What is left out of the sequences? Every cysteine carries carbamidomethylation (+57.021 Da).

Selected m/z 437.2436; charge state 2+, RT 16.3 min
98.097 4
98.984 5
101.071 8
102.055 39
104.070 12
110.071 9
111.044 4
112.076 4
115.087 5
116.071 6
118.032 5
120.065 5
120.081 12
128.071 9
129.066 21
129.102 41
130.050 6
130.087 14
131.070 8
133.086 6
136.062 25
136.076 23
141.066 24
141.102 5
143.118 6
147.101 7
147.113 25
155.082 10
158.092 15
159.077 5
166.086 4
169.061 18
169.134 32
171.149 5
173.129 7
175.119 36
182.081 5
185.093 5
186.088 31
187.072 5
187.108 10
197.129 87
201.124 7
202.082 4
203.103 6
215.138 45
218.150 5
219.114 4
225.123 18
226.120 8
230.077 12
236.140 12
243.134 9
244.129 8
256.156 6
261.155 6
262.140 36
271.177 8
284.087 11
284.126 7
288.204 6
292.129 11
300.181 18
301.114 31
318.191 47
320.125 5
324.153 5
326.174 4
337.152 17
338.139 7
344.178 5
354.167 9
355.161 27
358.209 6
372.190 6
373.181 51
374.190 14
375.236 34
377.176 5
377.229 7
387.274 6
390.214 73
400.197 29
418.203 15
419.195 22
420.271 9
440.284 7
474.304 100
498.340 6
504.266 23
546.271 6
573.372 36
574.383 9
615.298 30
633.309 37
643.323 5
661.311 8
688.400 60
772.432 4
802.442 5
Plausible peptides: {"ANDVVSIR": "very strong"}
Elemental formula: C36H64N12O13 | Theoretical neutral mass: 872.4716 Da | Precursor error: +1.2 ppm | Matched intensity: 24% | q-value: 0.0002 | Measured neutral mass: 872.473 Da
Peak labels:
- 474.304: y4
- 688.400: y6
- 175.119: y1
- 573.372: y5
- 375.236: y3
- 186.088: b2
- 301.114: b3
- 169.061: b2-NH3
- 158.092: a2
- 284.087: b3-NH3
- 271.177: y2-NH3
- 288.204: y2
- 358.209: y3-NH3
- 802.442: y7

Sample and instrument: Protein cleavage by trypsin. Mass spectrometer: Orbitrap Exploris 240. Fragmentation method: HCD.